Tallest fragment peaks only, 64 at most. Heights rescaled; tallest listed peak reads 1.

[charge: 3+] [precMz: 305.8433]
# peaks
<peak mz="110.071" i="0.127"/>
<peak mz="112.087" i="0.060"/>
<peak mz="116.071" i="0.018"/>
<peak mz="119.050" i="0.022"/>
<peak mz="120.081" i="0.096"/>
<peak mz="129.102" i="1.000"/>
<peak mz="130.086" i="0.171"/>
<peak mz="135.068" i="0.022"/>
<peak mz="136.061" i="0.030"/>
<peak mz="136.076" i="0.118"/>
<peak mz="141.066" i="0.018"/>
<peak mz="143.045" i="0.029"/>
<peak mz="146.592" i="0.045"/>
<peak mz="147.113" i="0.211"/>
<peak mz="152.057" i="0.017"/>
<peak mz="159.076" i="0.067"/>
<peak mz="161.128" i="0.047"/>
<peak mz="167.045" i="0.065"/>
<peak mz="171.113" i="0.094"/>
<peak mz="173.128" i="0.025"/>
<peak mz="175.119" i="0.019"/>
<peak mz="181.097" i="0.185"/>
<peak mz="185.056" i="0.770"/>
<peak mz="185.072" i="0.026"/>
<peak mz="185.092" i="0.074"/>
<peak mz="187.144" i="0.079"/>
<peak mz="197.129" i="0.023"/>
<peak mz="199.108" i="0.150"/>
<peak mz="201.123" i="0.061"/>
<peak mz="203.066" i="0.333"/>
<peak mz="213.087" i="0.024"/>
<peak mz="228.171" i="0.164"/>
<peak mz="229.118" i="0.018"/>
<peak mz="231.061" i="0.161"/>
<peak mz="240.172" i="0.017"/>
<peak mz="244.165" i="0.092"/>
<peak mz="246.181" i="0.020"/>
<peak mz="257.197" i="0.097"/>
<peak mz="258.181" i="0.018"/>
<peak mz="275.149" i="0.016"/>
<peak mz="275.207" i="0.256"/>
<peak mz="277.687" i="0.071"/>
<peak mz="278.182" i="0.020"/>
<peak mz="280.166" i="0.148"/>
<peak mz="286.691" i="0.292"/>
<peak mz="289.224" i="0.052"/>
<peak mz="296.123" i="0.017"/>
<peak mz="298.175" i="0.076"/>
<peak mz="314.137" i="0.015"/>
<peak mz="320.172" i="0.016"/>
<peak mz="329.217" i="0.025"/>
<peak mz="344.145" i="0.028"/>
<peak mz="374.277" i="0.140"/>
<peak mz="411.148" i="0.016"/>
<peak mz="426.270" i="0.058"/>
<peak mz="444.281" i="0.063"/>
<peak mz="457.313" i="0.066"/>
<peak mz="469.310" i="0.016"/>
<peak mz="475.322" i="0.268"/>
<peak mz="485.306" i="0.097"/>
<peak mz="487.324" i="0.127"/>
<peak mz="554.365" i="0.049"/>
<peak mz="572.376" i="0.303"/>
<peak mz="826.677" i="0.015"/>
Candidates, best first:
1. IDDPTVKK, probability 0.99
Calculated monoisotopic mass: 914.5073 Da; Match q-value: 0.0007; Source protein: non-chaperonin molecular chaperone ATPase (hsp70-2, Q7RW06); Position in protein: 81-88; Taxon: Neurospora crassa; Stretches of unproven order: I1-D2
Identified fragments: 129.102 is y(1)-H2O+; 572.376 is y(5)+; 286.691 is y(5)++; 475.322 is y(4)+; 275.207 is y(2)+; 147.113 is y(1)+; 130.086 is y(1)-NH3+; 280.166 is int. PTV-H2O; 374.277 is y(3)+; 257.197 is y(2)-H2O+; 298.175 is int. PTV; 277.687 is y(5)-H2O++; 457.313 is y(4)-H2O+; 201.123 is a(2)+; 426.270 is int. PTVK; 554.365 is y(5)-H2O+; 344.145 is b(3)+; 329.217 is int. TVK; 278.182 is y(5)-NH3++; 229.118 is b(2)+; 258.181 is y(2)-NH3+; 296.123 is int. DPT-H2O; 314.137 is int. DPT

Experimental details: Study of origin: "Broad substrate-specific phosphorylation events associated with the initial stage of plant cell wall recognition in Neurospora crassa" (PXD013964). Source organism: Neurospora crassa. Sample details: strain: FGSC 2489; genotype: wild type; medium: Vogel's salts, pre-grown on 2% sucrose; treatment: glucomannodextrins; dose: 2 mM; time: 2 minute. Proteins were digested with trypsin. Acquisition was done on Q Exactive.